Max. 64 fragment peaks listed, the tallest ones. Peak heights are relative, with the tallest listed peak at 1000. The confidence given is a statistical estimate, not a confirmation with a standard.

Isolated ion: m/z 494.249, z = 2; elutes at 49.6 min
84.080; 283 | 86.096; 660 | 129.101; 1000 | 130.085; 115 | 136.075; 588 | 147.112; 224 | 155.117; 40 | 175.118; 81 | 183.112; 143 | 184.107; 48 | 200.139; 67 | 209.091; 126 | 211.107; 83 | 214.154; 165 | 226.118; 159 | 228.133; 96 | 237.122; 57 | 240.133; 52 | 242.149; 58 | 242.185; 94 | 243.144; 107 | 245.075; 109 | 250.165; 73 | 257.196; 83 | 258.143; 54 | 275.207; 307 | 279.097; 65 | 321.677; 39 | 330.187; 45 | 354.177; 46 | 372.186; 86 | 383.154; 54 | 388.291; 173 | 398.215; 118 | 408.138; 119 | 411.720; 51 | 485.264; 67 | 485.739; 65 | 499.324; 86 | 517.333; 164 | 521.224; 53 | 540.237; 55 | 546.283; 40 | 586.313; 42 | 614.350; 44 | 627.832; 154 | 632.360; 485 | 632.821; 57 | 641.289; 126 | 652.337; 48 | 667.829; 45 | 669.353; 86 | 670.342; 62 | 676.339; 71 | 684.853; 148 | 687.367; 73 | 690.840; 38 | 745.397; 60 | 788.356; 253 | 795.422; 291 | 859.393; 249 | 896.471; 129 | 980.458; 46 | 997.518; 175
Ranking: {"KAFTSYDR": 0.99}
Modifications: none
Chemical formula: C44H66N12O14
Calculated mass: 986.4821 Da
Explained intensity: 22%
Bonds covered: 5 of 7
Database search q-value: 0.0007
Observed mass: 986.483 Da
Labelled peaks:
imm. K-NH3 84.080
imm. Y 136.075
y1 175.118
b2-NH3 183.112
b2 200.139
precursor-NH3^2 485.739
y4 540.237
y5 641.289
y6 788.356
y7 859.393

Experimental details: Sample conditions: organism: Saccharomyces cerevisiae. Digestion enzyme: trypsin. MS2 fragmentation method: HCD.